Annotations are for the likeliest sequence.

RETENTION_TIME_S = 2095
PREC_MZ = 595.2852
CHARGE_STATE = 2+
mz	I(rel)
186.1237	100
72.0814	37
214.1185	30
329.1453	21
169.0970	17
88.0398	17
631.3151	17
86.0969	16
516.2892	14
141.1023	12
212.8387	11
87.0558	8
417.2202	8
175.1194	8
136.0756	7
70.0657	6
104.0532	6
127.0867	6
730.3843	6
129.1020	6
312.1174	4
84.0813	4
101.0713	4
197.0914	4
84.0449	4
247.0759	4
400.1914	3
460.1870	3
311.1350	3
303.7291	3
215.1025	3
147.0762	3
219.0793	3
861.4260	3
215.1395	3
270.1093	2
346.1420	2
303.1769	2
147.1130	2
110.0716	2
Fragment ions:
175.1194: y1
303.1769: y2
417.2202: y3
516.2892: y4
631.3151: y5
730.3843: y6
861.4260: y7
214.1185: b2
329.1453: b3
460.1870: b4
400.1914: y3-17
197.0914: b2-17
311.1350: b3-18
312.1174: b3-17
87.0558: a1
186.1237: a2
215.1025: int VD
219.0793: int DM-28
247.0759: int DM
346.1420: int VDM
72.0814: immonium V
84.0449: immonium Q-17
88.0398: immonium D
101.0713: immonium Q
104.0532: immonium M
Top candidate: NVDMVDVNQR, probability 99%
Molecular formula: C47H80N16O18S | Error: +0.1 ppm | Share of listed intensity explained: 76% | Cleavages seen: 8 of 9 | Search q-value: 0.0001 | Precursor neutral mass: 1188.556 Da

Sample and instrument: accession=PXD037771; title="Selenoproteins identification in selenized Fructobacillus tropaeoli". Species of origin: Fructobacillus tropaeoli. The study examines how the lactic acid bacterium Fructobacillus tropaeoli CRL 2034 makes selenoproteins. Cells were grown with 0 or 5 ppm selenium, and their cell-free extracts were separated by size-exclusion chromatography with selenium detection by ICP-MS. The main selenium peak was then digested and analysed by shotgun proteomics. Experimental condition: strain: CRL 2034; material: cell-free extract; medium: MRSf; time: 24 h growth; extract: size-exclusion chromatography selenium peak fraction, trypsin digest. Proteins were cut into peptides with trypsin. These are HCD spectra acquired on Q Exactive HF.